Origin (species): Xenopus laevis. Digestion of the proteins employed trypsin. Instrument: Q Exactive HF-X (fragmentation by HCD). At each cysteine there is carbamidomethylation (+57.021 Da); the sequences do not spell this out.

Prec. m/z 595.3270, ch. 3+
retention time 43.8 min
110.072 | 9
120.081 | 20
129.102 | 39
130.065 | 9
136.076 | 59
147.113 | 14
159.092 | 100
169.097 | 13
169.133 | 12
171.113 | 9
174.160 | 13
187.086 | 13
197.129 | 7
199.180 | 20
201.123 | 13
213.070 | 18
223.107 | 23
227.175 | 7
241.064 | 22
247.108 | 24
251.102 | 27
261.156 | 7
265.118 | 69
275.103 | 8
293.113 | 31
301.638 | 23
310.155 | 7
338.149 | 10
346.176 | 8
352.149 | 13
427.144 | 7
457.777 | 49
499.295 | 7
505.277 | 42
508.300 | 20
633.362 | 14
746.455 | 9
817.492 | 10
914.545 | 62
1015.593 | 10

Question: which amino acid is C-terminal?
Lysine, K.

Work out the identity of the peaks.
147.113,y1 +K
261.156,y3 +GG
505.277,y5 +PF
746.455,y7 +LK
817.492,y8 +A
914.545,y9 +P
457.777,y9++
1015.593,y10 +T
508.300,y10++
293.113,b2 +EY
129.102,y1-H2O
499.295,y10-H2O++
275.103,b2-H2O
265.118,a2
169.097,int PA
199.180,int II-CO
201.123,int IS
223.107,int SY-CO
227.175,int II
251.102,int SY
352.149,int SYT
120.081,Imm-F
136.076,Imm-Y

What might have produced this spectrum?
1. EYIISYTPALKPFGGK | near certain

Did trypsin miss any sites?
None were missed.

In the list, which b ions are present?
b2.